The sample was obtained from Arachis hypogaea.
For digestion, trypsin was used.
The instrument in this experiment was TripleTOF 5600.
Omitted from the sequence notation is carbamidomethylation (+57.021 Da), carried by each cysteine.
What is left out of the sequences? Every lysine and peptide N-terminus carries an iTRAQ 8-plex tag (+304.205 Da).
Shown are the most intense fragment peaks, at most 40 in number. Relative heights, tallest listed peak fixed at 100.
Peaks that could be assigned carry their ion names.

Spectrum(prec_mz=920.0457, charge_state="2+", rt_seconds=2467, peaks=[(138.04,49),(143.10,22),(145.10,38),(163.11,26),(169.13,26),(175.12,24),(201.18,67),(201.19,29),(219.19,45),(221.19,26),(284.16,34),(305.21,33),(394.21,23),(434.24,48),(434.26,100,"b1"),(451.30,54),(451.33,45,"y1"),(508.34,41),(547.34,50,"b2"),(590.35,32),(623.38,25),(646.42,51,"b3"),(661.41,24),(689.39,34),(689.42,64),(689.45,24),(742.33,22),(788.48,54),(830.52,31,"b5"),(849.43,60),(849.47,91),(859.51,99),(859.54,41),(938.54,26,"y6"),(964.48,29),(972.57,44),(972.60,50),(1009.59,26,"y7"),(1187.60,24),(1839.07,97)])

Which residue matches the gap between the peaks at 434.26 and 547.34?
Difference 113.08, in line with leucine or isoleucine (L/I) (residue mass 113.08).

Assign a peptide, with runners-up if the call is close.
EIVAIASSALEK
Certainty: secure

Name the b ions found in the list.
b1, b2, b3 and b5.

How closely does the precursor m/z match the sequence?
The calculated m/z comes out at 920.0560, for an error of -11.2 ppm.